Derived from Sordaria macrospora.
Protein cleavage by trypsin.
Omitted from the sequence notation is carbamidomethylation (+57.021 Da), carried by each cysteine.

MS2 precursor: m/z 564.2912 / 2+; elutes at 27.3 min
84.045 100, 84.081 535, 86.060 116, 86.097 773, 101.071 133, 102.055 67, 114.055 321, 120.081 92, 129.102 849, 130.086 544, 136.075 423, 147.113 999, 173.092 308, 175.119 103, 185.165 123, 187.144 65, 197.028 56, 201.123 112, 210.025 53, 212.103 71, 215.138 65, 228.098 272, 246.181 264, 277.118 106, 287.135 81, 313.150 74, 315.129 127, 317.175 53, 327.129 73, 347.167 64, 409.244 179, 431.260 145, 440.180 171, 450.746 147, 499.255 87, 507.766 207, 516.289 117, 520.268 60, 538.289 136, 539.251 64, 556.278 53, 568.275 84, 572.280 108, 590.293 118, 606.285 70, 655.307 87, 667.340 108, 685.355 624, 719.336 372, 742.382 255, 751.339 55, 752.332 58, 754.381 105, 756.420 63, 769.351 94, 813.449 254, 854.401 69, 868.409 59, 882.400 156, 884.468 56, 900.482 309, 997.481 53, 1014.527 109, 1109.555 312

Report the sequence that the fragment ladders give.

The precursor, m/z 564.2912 with charge state 2+, has neutral mass 1126.568 Da.

The y series is read from the C-terminus and starts from water plus a proton (19.018):
y1 147.113: +128.095 = K
y2 246.181: +99.068 = V
y3 409.244: +163.063 = Y
y4 538.289: +129.045 = E
y5 685.355: +147.066 = F
y6 813.449: +128.094 = K
y7 900.482: +87.033 = S
y8 1014.527: +114.045 = N
Taking the last y ion from MH+ leaves 113.05 = A with the terminal +42.01

Here is the b series, read from the N-terminus and starting from a proton (1.007):
b1 114.055: +113.048 = A with the terminal +42.01
b2 228.098: +114.043 = N
b3 315.129: +87.031 = S
b5 590.293: +275.164 = perhaps F + K (order unknown)
b6 719.336: +129.043 = E
b7 882.400: +163.064 = Y
Spacing between the final b ion and MH+ minus water: 227.16 = perhaps K + V (order unknown)

Answer: the peptide is [Acetyl]-ANSKFEYVK, with calculated mass 1126.566 Da.

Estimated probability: 0.99
Labelled peaks: imm(E-H2O) (84.045), imm(K-NH3) (84.081), a1 (86.060), imm(E) (102.055), b1 (114.055), imm(F) (120.081), y1-H2O (129.102), y1-NH3 (130.086), imm(Y) (136.075), y1 (147.113), b2 (228.098), y2 (246.181), internal-FE (277.118), a3 (287.135), b3 (315.129), y3 (409.244), internal-FEY (440.180), y7^2+ (450.746), y8-NH3^2+ (499.255), y8^2+ (507.766), y4 (538.289), internal-FEYV (539.251), internal-KFEY (568.275), b5-H2O (572.280), b5 (590.293), y5-H2O (667.340), y5 (685.355), b6 (719.336), y6 (813.449), a7 (854.401), b7 (882.400), y7 (900.482), y8 (1014.527)